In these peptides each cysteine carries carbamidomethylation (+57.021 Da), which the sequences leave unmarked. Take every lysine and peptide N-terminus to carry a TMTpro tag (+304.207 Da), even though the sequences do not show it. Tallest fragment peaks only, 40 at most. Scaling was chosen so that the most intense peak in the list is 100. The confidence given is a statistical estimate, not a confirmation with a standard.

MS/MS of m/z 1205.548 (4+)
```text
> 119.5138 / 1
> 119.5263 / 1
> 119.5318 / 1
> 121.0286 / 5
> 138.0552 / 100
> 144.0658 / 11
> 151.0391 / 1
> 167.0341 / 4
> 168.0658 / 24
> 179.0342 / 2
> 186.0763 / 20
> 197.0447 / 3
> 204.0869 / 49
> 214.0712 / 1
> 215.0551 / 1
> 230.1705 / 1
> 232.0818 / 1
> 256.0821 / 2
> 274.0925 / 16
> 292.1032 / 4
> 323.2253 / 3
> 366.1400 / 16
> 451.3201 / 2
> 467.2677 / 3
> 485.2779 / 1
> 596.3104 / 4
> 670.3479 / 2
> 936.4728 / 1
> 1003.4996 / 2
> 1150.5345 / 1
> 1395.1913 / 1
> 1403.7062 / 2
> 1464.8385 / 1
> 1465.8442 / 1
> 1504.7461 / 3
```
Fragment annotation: no ion series assigned
Candidates, best first: unassigned
Neutral mass: 4818.163 Da

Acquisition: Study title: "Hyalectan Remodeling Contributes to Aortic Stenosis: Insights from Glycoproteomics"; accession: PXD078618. Source species: Homo sapiens. Experimental condition: material: aortic valve leaflet; extract: guanidine HCl extract, glycopeptide enriched (HILIC-Z); multiplexed groups: control valve, noncalcified and calcified regions of diseased valve, pooled reference. Digestion protease: trypsin. Recorded with HCD fragmentation (instrument: Orbitrap Ascend).